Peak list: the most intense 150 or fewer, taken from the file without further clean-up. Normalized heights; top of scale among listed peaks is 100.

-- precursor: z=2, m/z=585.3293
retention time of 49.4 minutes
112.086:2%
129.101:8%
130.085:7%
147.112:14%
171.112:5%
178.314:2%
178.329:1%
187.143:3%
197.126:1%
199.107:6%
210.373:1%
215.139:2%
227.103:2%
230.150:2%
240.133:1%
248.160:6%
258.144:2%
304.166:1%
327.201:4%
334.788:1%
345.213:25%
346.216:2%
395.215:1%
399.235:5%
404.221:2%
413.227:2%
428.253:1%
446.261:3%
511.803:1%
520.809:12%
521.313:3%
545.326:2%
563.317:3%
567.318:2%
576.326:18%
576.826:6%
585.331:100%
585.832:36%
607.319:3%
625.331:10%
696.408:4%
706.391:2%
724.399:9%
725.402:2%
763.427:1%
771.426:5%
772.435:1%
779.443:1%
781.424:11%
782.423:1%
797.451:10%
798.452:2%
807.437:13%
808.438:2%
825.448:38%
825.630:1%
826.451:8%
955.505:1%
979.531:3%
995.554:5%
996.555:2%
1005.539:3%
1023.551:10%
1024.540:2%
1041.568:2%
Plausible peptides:
* EIRPEVTPTK (confidence 0.99)
Mods: none | Chemical formula: C51H88N14O17 | Calculated monoisotopic mass: 1168.6452 Da | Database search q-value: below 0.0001 | Cleavage: one end was not made by the enzyme | Order not shown by the fragments: I2-R3, P4-E5
Interpreted peaks:
147.112: y1
248.160: y2
345.213: y3
446.261: y4
545.326: y5
771.426: y7
520.809: y9(2+)
399.235: b3
625.331: b5
724.399: b6
825.448: b7
413.227: b7(2+)
1023.551: b9
129.101: y1-18
130.085: y1-17
230.150: y2-18
327.201: y3-18
428.253: y4-18
511.803: y9-18(2+)
607.319: b5-18
304.166: b5-18(2+)
706.391: b6-18
807.437: b7-18
404.221: b7-18(2+)
1005.539: b9-18
215.139: a2
696.408: a6
797.451: a7
995.554: a9
576.326: parent-18(2+)
585.331: parent(2+)
171.112: TP-28 internal
199.107: TP internal
227.103: PE internal
112.086: R-17 immonium
346.216: y3 isotope
521.313: y9(2+) isotope
576.826: parent-18(2+) isotope
585.832: parent(2+) isotope
725.402: b6 isotope
772.435: y7 isotope
798.452: a7 isotope
808.438: b7-18 isotope
826.451: b7 isotope
996.555: a9 isotope

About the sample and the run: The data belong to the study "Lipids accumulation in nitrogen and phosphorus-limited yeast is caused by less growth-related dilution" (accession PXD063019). Species in the dataset: Yarrowia lipolytica and Rhodotorula toruloides. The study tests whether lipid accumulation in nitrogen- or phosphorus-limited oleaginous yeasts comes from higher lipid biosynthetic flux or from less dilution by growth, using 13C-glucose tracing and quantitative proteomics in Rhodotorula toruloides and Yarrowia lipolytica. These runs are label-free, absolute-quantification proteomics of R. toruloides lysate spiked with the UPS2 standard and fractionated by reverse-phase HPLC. The sample: strain: IFO0880; material: cells; method: label-free data-dependent acquisition, Orbitrap Fusion Lumos. The digest was prepared with trypsin. The data were collected using HCD fragmentation.